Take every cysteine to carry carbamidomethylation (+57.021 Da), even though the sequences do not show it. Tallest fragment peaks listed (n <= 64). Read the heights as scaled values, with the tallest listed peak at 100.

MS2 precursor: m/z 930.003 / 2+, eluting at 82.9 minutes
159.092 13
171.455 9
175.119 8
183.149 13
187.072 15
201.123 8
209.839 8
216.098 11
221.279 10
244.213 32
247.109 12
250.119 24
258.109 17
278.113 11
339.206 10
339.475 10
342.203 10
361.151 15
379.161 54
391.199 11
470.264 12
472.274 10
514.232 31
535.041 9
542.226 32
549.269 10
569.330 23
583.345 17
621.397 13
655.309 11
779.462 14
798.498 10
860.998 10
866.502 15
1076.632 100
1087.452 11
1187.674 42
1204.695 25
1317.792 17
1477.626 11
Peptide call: YTNYIQPISSALLFTK (high)
PTMs: none
Share of listed intensity explained: 64%
Bond coverage: 7 of 15
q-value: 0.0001
Protein: Protein arginine N-methyltransferase (EHI_158560, C4M7H0)
Residues: 423-438
Residues the ladder does not order: Y1-N3, P7-I8, S10-A11, L12-K16
Fragment matches: y5 621.397, y7 779.462, y8 866.502, y10 1076.632, y11 1204.695, b3 379.161, b4 542.226, b5 655.309, y11-NH3 1187.674, b2-H2O 247.109, b3-H2O 361.151, a4 514.232, int IS 201.123, int TN 216.098, int NY-CO 250.119, int NY 278.113, int IQP 339.206, int NYI 391.199, int PISSAL 569.330

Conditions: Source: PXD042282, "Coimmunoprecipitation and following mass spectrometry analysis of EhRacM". The sample analysed here came from Entamoeba histolytica HM-1:IMSS. The sample: strain: HM-1:IMSS; material: trophozoites; genotype: HA-EhRacM overexpression; treatment: DSP crosslinking; medium: BIS medium; extract: anti-HA co-immunoprecipitation eluate. Digestion of the proteins employed trypsin. Acquisition was done on Orbitrap Fusion Lumos.